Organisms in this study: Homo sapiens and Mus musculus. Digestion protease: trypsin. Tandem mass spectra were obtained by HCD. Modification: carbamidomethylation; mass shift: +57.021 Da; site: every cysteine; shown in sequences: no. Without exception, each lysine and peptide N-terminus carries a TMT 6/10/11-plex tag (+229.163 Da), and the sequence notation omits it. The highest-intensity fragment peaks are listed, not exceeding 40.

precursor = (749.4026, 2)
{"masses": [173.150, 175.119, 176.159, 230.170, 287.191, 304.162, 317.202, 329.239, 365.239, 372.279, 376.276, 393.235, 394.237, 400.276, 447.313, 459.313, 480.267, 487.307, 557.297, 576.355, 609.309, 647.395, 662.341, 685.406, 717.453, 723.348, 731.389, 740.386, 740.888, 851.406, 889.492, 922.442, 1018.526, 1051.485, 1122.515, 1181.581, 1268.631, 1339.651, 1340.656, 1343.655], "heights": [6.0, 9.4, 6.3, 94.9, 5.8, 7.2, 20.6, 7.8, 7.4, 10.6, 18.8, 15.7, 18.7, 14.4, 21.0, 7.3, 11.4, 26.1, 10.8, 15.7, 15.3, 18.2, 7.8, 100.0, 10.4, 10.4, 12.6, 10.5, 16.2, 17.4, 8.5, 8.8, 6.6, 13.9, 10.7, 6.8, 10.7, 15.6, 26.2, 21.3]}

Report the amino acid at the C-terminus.
Lysine, written K.

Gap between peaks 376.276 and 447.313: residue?
The gap is 71.037, which matches alanine (A), residue mass 71.037.

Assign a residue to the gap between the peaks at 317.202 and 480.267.
The residue mass of tyrosine (Y) is 163.063, which matches the gap of 163.065.

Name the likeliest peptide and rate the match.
{"SYENQAEAK": "99%"}

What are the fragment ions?
376.276 -> y1 | 447.313 -> y2 | 576.355 -> y3 | 647.395 -> y4 | 889.492 -> y6 | 1018.526 -> y7 | 1181.581 -> y8 | 317.202 -> b1 | 480.267 -> b2 | 609.309 -> b3 | 723.348 -> b4 | 851.406 -> b5 | 922.442 -> b6 | 1051.485 -> b7 | 1122.515 -> b8 | 740.386 -> p-H2O^2 | 740.888 -> p-NH3^2 | 230.170 -> tag ion